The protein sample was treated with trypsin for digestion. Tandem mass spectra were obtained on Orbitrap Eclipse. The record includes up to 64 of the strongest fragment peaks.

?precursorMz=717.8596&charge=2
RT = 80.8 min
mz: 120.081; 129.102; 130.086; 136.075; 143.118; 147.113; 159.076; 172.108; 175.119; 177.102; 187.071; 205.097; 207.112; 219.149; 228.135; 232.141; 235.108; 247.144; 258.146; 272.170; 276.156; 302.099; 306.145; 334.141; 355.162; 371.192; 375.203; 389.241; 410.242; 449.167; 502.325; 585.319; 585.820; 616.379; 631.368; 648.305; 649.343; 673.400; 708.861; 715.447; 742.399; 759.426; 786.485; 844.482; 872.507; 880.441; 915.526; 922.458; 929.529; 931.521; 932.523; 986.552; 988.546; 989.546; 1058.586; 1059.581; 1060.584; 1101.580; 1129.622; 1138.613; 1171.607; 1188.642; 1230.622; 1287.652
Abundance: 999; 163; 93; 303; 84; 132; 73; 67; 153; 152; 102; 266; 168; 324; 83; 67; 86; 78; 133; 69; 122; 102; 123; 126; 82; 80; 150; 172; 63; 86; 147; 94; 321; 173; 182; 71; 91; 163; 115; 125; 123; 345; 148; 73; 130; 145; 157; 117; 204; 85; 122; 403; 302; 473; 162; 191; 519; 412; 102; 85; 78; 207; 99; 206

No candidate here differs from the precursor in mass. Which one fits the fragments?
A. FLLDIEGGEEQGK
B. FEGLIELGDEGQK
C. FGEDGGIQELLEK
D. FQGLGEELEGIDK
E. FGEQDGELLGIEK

Select C (FGEDGGIQELLEK). Matched b and y ion counts: 2 for A, 4 for B, 15 for C, 2 for D and 8 for E.

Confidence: confident, 99%
Fragment matches: {"imm(F)": 120.081, "y10": 1101.580, "y9": 986.552, "y6": 759.426, "b2": 205.097, "y12": 1287.652, "y8": 929.529, "y5": 631.368, "y3": 389.241, "y1-H2O": 129.102, "a2": 177.102, "y4": 502.325, "y2-H2O": 258.146, "y1": 147.113, "y7": 872.507, "b3": 334.141, "a3": 306.145, "y6-NH3": 742.399, "y2": 276.156, "precursor-H2O++": 708.861, "internal GED": 302.099, "internal GE": 187.071, "y11": 1230.622, "y1-NH3": 130.086, "b4": 449.167, "internal GGI": 228.135, "internal IQE": 371.192, "internal GE-CO": 159.076}